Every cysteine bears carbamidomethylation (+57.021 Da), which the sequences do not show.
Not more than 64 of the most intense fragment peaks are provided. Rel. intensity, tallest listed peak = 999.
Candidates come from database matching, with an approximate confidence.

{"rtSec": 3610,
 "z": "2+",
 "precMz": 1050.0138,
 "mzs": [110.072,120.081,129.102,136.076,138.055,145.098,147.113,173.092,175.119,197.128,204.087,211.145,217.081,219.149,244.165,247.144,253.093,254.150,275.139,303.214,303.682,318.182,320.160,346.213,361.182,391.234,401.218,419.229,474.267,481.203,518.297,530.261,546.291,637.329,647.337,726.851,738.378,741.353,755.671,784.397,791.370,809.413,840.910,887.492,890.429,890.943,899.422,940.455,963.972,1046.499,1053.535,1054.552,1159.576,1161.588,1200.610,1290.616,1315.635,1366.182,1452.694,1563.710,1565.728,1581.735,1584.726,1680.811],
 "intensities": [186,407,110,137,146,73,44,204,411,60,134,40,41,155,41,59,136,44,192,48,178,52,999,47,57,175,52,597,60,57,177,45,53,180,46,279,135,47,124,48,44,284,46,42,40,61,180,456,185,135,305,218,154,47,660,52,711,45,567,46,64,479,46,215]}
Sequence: TAFVVEHDFIMATYLADR
Probability correct: 0.99
Mods: none
Calculated monoisotopic mass: 2098.0194 Da
Error: -3.0 ppm
Explained intensity: 83%
Backbone bonds with an ion: 15 of 17
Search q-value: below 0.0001
Residues whose order the peaks leave open: T1-A2, A16-D17
Peak labels:
- y1, 175.119
- y3, 361.182
- y4, 474.267
- y5, 637.329
- y6, 738.378
- y7, 809.413
- y8, 940.455
- y9, 1053.535
- y10, 1200.610
- y11, 1315.635
- y12, 1452.694
- y12++, 726.851
- y13, 1581.735
- y13++, 791.370
- y14, 1680.811
- y14++, 840.910
- y16++, 963.972
- b2, 173.092
- b3, 320.160
- b4, 419.229
- b5, 518.297
- b6, 647.337
- b7, 784.397
- b8, 899.422
- b9, 1046.499
- b10, 1159.576
- b11, 1290.616
- y13-H2O, 1563.710
- b4-H2O, 401.218
- a2, 145.098
- a4, 391.234
- internal FV-CO, 219.149
- internal FV, 247.144
- internal HD, 253.093
- internal AFV, 318.182
- internal FVV, 346.213
- internal VEHD, 481.203
- immonium H, 110.072
- immonium F, 120.081
- immonium Y, 136.076

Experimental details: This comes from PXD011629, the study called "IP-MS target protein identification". Recorded for this sample: material: SDS-PAGE gel band of immunoprecipitate; treatment: immunoprecipitation with monoclonal antibody; extract: antibody pull-down, in-gel digest. The digesting enzyme was trypsin. Fragmentation = HCD.